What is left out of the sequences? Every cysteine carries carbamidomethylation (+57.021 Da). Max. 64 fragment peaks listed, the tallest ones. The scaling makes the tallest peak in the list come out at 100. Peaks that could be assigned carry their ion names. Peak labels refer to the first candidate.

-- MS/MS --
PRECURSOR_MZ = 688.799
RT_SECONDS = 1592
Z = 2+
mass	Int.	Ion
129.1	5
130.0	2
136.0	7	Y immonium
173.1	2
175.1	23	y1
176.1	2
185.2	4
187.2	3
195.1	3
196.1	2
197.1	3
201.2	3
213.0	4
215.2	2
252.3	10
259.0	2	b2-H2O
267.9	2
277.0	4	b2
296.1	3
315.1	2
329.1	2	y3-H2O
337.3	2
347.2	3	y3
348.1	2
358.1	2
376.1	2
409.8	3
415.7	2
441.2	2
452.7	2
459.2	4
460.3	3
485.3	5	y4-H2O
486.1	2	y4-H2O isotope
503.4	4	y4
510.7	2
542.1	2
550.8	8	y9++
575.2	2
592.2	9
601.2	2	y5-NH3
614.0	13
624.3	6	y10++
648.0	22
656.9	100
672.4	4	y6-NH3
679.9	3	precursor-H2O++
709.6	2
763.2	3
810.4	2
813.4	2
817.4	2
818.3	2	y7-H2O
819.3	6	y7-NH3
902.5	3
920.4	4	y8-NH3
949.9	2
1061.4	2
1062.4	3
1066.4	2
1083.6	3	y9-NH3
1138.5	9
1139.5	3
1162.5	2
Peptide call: EM(ox)YTFADRGDR
Posterior probability: 99%
Next best: n/a
Modified residues: oxidation on M2 | From protein: Histidine--tRNA ligase (hisS, A0QWK7) | Taxon: Mycolicibacterium smegmatis

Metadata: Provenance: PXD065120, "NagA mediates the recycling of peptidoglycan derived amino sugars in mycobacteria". Origin (species): Mycolicibacterium smegmatis. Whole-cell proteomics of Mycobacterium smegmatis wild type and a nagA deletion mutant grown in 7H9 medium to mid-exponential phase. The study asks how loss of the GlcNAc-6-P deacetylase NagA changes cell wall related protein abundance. Sample details: material: whole cells; medium: Middlebrook 7H9; time: mid-exponential phase (OD600 0.8); genotype: nagA deletion mutant. The proteins were cleaved with trypsin. These spectra were measured on Orbitrap Fusion. Fragment tolerance: 0.5 m/z.